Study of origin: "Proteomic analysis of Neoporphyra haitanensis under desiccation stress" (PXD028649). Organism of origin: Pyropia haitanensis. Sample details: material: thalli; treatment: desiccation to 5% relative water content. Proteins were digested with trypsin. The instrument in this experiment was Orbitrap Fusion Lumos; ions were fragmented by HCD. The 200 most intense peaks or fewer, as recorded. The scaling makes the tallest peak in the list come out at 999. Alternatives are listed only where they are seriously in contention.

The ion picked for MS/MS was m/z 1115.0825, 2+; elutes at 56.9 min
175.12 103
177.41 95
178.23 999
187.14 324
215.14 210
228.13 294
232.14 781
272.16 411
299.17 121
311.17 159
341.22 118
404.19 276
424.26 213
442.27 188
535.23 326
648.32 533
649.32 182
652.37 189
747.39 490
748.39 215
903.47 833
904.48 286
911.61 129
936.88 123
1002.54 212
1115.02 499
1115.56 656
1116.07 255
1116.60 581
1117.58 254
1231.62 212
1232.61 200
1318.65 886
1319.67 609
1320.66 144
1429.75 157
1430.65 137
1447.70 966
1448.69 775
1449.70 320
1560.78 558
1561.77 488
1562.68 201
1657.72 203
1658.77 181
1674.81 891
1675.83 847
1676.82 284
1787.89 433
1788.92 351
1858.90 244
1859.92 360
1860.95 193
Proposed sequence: TIGVALNLESDNVGVVLMGDGR (very strong)
Elemental formula: C94H161N27O33S | Precursor error: +1.5 ppm | Bond coverage: 16 of 21 | Order not shown by the fragments: T1-I2, V4-A5, D11-N12, G14-V15, G19-D20
Fragment ions: 175.12 y1, 232.14 y2, 404.19 y4, 535.23 y5, 648.32 y6, 747.39 y7, 903.47 y9, 1002.54 y10, 1231.62 y12, 1318.65 y13, 1447.70 y14, 1560.78 y15, 1674.81 y16, 1787.89 y17, 215.14 b2, 272.16 b3, 442.27 b5, 1430.65 y14-17, 424.26 b5-18, 652.37 b7-17, 187.14 a2, 228.13 int(LN), 299.17 int(ALN), 341.22 int(LNL), 649.32 y6 iso1, 748.39 y7 iso1, 904.48 y9 iso1, 1232.61 y12 iso1, 1675.83 y16 iso1, 1676.82 y16 iso2